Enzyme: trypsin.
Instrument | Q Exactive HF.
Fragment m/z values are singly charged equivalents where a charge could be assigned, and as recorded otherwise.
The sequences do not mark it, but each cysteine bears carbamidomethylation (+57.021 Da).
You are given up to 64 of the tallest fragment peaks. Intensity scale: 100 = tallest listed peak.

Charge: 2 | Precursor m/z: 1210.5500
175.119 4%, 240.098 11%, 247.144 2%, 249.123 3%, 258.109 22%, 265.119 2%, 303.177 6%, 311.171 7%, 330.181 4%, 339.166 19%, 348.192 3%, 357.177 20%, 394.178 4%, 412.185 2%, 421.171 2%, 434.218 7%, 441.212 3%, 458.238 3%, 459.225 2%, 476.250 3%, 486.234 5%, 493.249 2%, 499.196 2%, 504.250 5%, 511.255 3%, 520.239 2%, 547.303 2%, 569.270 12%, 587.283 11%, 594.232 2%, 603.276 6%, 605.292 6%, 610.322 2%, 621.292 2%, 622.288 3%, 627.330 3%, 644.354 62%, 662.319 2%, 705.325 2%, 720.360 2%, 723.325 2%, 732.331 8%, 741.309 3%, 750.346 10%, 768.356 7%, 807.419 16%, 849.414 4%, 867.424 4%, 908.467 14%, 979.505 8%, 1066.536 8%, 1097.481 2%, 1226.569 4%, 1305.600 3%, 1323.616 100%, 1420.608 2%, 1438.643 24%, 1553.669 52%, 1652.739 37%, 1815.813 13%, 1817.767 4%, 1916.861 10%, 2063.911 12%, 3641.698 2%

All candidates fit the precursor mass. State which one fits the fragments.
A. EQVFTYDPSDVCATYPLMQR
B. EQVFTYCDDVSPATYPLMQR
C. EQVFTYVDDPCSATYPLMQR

C
Ion types: b and y; matched: 17 for A, 17 for B and 25 for C.

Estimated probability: 99%
Interpreted peaks: 1323.616 y11, 644.354 y5, 1553.669 y13, 1652.739 y14, 1438.643 y12, 258.109 b2, 357.177 b3, 339.166 b3-H2O, 807.419 y6, 908.467 y7, 1815.813 y15, 2063.911 y17, 587.283 b5-H2O, 240.098 b2-H2O, 1916.861 y16, 750.346 b6-H2O, 1066.536 y9, 979.505 y8, 768.356 b6, 434.218 y3, 303.177 y2, 605.292 b5, 486.234 b4-H2O, 504.250 b4, 849.414 b7-H2O, 394.178 FTY-H2O internal, 175.119 y1, 1226.569 y10, 330.181 VFT-H2O internal, 867.424 b7, 1305.600 y11-H2O, 348.192 VFT internal, 511.255 VFTY internal, 627.330 y5-NH3, 249.123 FT internal, 476.250 a4, 265.119 TY internal, 412.185 FTY internal, 1097.481 b9, 662.319 y11^2, 547.303 y4, 247.144 VF internal